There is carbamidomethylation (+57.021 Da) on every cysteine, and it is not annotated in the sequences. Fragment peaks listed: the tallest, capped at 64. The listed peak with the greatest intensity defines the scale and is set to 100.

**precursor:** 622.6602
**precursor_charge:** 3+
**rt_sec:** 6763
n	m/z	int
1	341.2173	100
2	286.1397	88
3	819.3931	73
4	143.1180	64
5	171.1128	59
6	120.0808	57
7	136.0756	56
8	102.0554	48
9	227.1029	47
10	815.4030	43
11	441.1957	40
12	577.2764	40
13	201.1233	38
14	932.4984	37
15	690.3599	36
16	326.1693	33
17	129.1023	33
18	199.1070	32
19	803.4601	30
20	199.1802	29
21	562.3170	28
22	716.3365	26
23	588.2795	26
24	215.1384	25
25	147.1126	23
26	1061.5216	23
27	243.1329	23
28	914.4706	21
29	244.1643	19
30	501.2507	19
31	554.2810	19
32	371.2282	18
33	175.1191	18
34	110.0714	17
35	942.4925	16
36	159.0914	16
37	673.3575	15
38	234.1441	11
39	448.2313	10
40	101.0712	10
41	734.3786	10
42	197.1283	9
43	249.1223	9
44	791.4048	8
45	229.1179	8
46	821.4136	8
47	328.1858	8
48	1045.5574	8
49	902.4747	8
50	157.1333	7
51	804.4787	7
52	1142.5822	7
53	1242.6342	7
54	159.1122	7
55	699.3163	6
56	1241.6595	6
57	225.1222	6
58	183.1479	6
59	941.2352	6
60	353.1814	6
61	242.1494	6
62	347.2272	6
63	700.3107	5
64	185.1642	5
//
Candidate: GLDIPEVDLVVQSCPPK
Probability correct: 0.99
Molecular formula: C82H136N20O27S | Calculated monoisotopic mass: 1864.9605 Da | Mass error: -0.9 ppm | Backbone bonds with an ion: 13 of 16 | Protein's organism: Mus musculus | Order not shown by the fragments: G1-L2, P5-E6, D8-L9
Interpreted peaks: 341.2173 y(3) | 286.1397 b(3) | 143.1180 a(2) | 171.1128 b(2) | 102.0554 Imm-E | 815.4030 y(7) | 441.1957 int PEVD | 326.1693 int DIP | 129.1023 y(1)-H2O | 716.3365 y(6) | 588.2795 y(5) | 147.1126 y(1) | 914.4706 y(8) | 244.1643 y(2) | 501.2507 y(4) | 554.2810 int PEVDL | 101.0712 Imm-Q | 734.3786 y(13)²⁺ | 821.4136 b(8)-H2O | 328.1858 int VDL | 1142.5822 y(10) | 699.3163 y(6)-NH3 | 1241.6595 y(11)

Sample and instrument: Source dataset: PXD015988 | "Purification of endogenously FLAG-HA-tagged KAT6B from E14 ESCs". Sample origin: Mus musculus. Peptides were generated by digestion with trypsin. The instrument in this experiment was Orbitrap Fusion Lumos; ions were fragmented by HCD.